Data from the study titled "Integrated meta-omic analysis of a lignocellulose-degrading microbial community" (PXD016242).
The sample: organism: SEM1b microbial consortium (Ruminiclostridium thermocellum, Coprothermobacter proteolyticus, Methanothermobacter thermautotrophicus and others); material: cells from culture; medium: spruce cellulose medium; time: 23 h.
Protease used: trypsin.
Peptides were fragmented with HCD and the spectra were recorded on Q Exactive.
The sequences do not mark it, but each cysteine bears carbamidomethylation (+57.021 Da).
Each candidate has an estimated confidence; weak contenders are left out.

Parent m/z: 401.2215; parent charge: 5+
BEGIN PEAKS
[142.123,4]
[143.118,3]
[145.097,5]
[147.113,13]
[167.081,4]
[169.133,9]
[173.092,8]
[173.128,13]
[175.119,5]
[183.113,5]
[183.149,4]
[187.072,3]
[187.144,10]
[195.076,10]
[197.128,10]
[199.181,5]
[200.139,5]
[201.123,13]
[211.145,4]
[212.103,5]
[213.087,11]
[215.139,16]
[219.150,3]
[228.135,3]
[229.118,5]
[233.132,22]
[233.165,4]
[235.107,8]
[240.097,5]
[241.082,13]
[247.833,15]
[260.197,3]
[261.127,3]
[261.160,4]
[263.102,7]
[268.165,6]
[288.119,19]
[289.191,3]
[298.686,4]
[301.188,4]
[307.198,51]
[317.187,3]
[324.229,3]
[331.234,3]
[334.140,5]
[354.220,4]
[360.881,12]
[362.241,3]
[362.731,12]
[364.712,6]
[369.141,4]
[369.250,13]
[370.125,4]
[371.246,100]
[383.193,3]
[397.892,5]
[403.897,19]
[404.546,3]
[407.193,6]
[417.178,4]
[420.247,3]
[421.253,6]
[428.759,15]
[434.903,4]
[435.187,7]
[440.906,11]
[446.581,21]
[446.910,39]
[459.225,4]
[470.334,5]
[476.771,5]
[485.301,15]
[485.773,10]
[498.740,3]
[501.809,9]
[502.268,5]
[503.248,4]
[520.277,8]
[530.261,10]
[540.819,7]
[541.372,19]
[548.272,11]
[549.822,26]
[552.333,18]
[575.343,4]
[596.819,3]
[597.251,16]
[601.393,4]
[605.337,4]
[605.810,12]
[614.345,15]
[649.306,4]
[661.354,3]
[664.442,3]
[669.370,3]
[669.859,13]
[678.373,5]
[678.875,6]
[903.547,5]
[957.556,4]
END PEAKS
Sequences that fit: {"LTADFVQEELDKRRPGK": "99%"}
Modifications: none | Chemical formula: C87H144N26O28 | Cleavages seen: 11 of 16 | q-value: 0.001 | Source protein: Chorismate synthase (aroC, A3DDD8) | Location: 50-66 | Taxon: Acetivibrio thermocellus | Observed mass: 2001.071 Da | Residues whose order the peaks leave open: L1-T2, A3-F5, P15-G16
Matched peaks:
147.113  y1
187.144  a2
197.128  b2-H2O
215.139  b2
247.833  y6+++
268.165  b3-H2O
288.119  int. TAD
298.686  y5-NH3++
301.188  y3
307.198  y5++
334.140  int. ADF
362.731  y6-NH3++
371.246  y6++
383.193  b4-H2O
420.247  y7-NH3++
428.759  y7++
435.187  int. TADF
485.301  y8++
520.277  a5
530.261  b5-H2O
540.819  y9-H2O++
548.272  b5
549.822  y9++
605.337  y10-H2O++
614.345  y10++
669.370  y11-H2O++
669.859  y11-NH3++
678.373  y11++
678.875  y11++ iso1